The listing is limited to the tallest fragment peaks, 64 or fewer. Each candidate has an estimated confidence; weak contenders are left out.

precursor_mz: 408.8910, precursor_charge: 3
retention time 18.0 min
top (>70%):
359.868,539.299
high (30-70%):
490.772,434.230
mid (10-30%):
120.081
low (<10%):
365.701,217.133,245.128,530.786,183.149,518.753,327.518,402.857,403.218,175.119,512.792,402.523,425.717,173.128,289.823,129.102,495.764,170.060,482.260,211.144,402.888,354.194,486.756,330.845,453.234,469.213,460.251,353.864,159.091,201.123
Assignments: y1 (175.119) | y4 (460.251) | y6^2 (365.701) | y7^2 (434.230) | y7^3 (289.823) | y8^2 (490.772) | y8^3 (327.518) | y9^2 (539.299) | y9^3 (359.868) | b2 (245.128) | y7-NH3^2 (425.717) | y8-NH3^2 (482.260) | y9-NH3^2 (530.786) | a2 (217.133) | precursor-H2O^3 (402.888) | precursor-NH3^3 (403.218) | internal-PL-CO (183.149) | internal-PL (211.144) | imm F (120.081)
Sequence: FPLHNRVGER
Certainty: very strong, 99%
PTMs: none; Mass error: -1.0 ppm; Cleavages seen: 6 of 9

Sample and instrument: Conditions of this sample: run type: standard. Acquired with HCD fragmentation. The peptides are synthetic standards.